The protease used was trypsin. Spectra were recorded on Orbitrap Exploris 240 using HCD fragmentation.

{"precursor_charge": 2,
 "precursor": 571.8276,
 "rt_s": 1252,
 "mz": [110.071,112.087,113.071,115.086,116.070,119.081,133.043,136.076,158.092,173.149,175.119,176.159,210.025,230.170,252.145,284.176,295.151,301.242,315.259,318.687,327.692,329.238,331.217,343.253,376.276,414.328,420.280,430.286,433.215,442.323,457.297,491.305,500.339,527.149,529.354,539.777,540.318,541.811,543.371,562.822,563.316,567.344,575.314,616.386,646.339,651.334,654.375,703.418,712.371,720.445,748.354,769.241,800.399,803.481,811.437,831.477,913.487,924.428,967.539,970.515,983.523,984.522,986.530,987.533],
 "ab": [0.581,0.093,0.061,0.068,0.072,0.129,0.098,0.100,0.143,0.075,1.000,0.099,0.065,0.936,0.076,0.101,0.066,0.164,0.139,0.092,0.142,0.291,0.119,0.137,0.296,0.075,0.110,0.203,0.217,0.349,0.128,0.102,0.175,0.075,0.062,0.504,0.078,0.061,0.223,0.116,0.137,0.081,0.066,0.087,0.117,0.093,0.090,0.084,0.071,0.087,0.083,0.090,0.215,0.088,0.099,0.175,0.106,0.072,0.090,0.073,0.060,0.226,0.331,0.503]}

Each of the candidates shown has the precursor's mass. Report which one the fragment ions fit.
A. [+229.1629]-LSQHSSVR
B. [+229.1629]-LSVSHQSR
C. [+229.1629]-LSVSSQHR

Candidate C. The b and y ions that match come to 4 for A, 6 for B and 8 for C.

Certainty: near certain, 99%
Annotation: 175.119 is y1+, 230.170 is whole tag, 110.071 is Imm-H, 800.399 is y7+, 430.286 is b2+, 831.477 is b6+, 158.092 is y1-NH3+, 315.259 is a1+, 343.253 is b1+, 563.316 is p-NH3++, 562.822 is p-H2O++, 112.087 is Imm-R-NH3, 803.481 is a6+, 616.386 is b4+, 703.418 is b5+, 295.151 is y2-NH3+, 529.354 is b3+